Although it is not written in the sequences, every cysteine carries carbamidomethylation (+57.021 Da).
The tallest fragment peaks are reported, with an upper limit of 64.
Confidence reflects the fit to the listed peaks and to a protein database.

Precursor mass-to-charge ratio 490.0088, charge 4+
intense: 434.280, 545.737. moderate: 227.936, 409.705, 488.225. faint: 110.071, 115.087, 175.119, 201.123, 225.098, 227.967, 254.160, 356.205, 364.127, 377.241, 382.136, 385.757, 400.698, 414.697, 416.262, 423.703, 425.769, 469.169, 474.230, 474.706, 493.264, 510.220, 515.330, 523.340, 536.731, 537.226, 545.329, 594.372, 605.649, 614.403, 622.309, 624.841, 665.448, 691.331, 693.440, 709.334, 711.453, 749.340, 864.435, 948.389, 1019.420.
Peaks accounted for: 175.119 y1 +R, 416.262 y4 +AAV, 515.330 y5 +V, 614.403 y6 +V, 385.757 y7(2+) +R, 434.280 y8(2+) +P, 624.841 y11(2+) +HED, 605.649 y16(3+), 356.205 b4, 493.264 b5 +H, 622.309 b6 +E, 709.334 b7 +S, 423.703 b8(2+) +H, 488.225 b9(2+) +E, 545.737 b10(2+) +D, 377.241 y7-17(2+), 425.769 y8-17(2+), 691.331 b7-18, 414.697 b8-18(2+), 536.731 b10-18(2+), 537.226 b10-17(2+), 115.087 a2, 225.098 int. SH, 254.160 int. PR, 364.127 int. HED-18, 382.136 int. HED, 469.169 int. SHED, 523.340 int. PRVVA, 594.372 int. PRVVAA, 110.071 imm H
Candidates:
* AAGRHESHEDPRVVAAVR 0.99
Mods: none
Monoisotopic mass: 1956.0038 Da
Matched intensity: 82%
Backbone bonds with an ion: 13 of 17
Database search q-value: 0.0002
Measured neutral mass: 1956.006 Da
Residues whose order the peaks leave open: G3-R4, A15-V17

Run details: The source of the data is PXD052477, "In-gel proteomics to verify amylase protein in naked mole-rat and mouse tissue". The study's record names Mus musculus and Heterocephalus glaber. Sample details: extract: in-gel tryptic digest. Enzymatic digestion was performed using trypsin. Instrument = Orbitrap Exploris 480; fragmentation = HCD.